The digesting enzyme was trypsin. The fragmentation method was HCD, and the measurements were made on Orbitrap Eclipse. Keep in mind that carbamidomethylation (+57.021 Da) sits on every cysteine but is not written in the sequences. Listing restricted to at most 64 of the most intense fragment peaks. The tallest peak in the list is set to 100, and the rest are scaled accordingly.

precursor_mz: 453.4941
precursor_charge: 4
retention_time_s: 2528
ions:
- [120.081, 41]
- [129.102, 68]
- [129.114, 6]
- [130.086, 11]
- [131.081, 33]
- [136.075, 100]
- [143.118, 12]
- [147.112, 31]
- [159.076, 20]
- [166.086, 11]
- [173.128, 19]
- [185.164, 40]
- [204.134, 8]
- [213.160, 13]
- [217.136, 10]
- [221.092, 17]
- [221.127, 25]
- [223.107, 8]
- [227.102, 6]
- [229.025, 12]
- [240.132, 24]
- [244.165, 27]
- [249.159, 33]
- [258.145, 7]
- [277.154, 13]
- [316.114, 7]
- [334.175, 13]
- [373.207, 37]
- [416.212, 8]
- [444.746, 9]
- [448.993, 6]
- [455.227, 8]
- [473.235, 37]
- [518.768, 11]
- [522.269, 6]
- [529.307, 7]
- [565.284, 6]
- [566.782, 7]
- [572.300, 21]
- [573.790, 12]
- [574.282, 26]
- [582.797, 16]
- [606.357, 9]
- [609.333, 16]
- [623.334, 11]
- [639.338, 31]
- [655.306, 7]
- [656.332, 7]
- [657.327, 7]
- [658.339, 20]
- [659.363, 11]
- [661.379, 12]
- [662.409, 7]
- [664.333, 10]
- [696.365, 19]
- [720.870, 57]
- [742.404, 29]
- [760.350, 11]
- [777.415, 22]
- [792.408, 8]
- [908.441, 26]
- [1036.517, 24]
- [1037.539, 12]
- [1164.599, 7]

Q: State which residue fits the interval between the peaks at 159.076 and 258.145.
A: The match is valine (V): gap 99.069, residue mass 99.068.

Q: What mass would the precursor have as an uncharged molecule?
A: Subtract 1.00728 from the m/z and multiply the result by 4: 1809.947 Da.

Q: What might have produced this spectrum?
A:
* GTVLYLQKDEYKPEK 0.99

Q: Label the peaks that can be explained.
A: 129.10 y1-18 | 130.09 y1-17 | 131.08 a2 | 136.08 immonium Y | 147.11 y1 | 159.08 b2 | 185.16 VL-28 internal | 213.16 VL internal | 227.10 PE internal | 240.13 b3-18 | 249.16 LY-28 internal | 258.15 b3 | 277.15 LY internal | 373.21 y3 | 448.99 p-18^4 | 518.77 y8^2 | 573.79 y9-18^2 | 574.28 y9-17^2 | 582.80 y9^2 | 639.34 y10^2 | 720.87 y11^2 | 777.42 y12^2 | 908.44 y7 | 1036.52 y8 | 1164.60 y9

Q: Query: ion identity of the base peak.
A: m/z 136.075: immonium Y, the immonium ion of tyrosine.

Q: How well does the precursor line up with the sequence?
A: Error -2.2 ppm vs. calculated m/z 453.4951.

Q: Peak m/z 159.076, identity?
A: The ion b2 accounts for m/z 159.076: the first 2 residues (GT), charge 1+.

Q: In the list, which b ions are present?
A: b2 and b3.